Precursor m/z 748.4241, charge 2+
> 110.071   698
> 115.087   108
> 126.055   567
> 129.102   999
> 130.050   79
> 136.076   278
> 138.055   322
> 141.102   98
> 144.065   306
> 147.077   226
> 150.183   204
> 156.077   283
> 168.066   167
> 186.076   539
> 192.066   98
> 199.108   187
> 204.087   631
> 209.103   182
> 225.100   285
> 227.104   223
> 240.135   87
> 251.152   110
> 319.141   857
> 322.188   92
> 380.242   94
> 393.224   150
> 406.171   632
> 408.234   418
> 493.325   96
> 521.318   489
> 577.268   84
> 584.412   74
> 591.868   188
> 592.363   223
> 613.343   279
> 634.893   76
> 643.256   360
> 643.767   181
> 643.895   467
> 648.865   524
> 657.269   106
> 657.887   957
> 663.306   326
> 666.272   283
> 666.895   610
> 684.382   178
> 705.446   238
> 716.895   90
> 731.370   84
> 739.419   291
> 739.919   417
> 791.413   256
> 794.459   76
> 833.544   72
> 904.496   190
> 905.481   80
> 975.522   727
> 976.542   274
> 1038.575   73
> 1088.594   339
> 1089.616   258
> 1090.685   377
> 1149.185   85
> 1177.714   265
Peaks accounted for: y2 319.141 | y3 406.171 | y6 663.306 | y7 791.413 | y8 904.496 | y9 975.522 | y10 1088.594 | y11++ 613.343 | y12++ 648.865 | y13++ 684.382 | b4 408.234 | b5 521.318 | b6 592.363 | b7 705.446 | b8 833.544 | b11 1090.685 | b12 1177.714 | b13++ 657.887 | a4 380.242 | a5 493.325 | prec-H2O++ 739.419 | prec-NH3++ 739.919 | internal AH 209.103 | internal SH 225.100 | internal HL 251.152 | internal AHL 322.188 | internal AAHL 393.224 | imm H 110.071 | imm Y 136.076
Peptide: KAAHLALKSAVSHY [almost certain]
Modified residues: none
Molecular formula: C68H110N20O18
Error: +2.0 ppm
Intensity explained: 54%
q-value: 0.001
Protein: RNA-binding protein 14-like (LOC103514029, A0A3Q0J847)
Position in protein: 192-205
Measured neutral mass: 1494.834 Da
Residues the ladder does not order: S9-V11

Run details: This one is from Diaphorina citri. Was there a digestion step? No, the peptides were measured without protease treatment. Acquired on Orbitrap Fusion Lumos.